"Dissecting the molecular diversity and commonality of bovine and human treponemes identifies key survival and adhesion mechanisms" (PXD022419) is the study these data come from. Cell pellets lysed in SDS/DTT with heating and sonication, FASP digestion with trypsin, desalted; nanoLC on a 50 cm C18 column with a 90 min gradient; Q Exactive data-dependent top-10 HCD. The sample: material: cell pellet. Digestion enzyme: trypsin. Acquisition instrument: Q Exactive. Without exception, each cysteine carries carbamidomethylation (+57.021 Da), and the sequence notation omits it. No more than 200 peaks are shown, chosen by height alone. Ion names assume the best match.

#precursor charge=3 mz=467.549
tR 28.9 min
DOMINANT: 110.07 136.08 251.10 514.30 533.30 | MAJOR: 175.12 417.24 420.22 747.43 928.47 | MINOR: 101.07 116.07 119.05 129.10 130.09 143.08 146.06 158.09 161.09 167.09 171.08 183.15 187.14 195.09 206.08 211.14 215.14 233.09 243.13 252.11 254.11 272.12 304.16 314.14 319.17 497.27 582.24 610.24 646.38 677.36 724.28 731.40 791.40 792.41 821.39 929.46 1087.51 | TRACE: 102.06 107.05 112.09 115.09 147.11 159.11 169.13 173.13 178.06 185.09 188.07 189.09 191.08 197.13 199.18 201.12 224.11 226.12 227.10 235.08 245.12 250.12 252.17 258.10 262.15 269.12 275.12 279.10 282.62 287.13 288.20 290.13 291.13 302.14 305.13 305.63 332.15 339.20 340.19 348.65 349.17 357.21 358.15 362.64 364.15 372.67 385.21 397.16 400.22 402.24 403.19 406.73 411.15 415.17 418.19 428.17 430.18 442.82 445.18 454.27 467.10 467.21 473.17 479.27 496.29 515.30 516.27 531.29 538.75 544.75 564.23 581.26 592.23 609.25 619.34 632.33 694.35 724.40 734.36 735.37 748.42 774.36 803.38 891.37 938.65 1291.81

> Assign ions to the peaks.
Y immonium 136.08
y4 514.30
a2 251.10
H immonium 110.07
y1 175.12
y7 928.47
y3 417.24
y5 677.36
y6 791.40
int GH 195.09
y4-17 497.27
int LE-28 215.14
int GH-28 167.09
int HN 252.11
int PL-28 183.15
y2 304.16
y1-17 158.09
a5 582.24
b5 610.24
int LE 243.13
int PL 211.14
b6 724.28
y2-17 287.13
R-17 immonium 112.09
b5-18 592.23
int GHH 332.15
E immonium 102.06
int PLE 340.19
y4 iso1 515.30
int HH 275.12
int HNY 415.17
b4 473.17
a4 445.18
y3-17 400.22
int HN-28 224.11
int YGH 358.15
y6-17 774.36
b2 279.10
b6(2+) 362.64
y4-18 496.29

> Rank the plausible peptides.
DYGHHNYPLER (confidence 99%)